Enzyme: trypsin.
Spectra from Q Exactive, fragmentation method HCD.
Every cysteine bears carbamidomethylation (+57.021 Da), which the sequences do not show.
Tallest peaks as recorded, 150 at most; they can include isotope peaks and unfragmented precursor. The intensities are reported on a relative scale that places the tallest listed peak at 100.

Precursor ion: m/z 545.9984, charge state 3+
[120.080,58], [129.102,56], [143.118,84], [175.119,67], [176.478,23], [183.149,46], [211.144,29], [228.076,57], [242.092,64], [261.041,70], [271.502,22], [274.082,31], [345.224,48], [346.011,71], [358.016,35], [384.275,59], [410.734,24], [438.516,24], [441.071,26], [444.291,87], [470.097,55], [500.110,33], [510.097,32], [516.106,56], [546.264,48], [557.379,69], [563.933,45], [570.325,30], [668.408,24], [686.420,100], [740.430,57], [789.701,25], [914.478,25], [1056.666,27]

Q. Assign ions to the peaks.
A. 175.119: y1 +R | 345.224: y3 +GL | 444.291: y4 +V | 557.379: y5 +I | 686.420: y6 +E | 570.325: y10 2+ | 740.430: b7 | 668.408: y6-H2O | 410.734: b8-NH3 2+ | 143.118: a2

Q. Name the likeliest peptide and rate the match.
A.
1) GIVKVQDPLEIVGLR | near certain

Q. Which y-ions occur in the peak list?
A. y1, y3, y4, y5, y6 and y10.

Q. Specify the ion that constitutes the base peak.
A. You are looking at y6 at m/z 686.420, which corresponds to the last 6 residues (EIVGLR), charge 1+.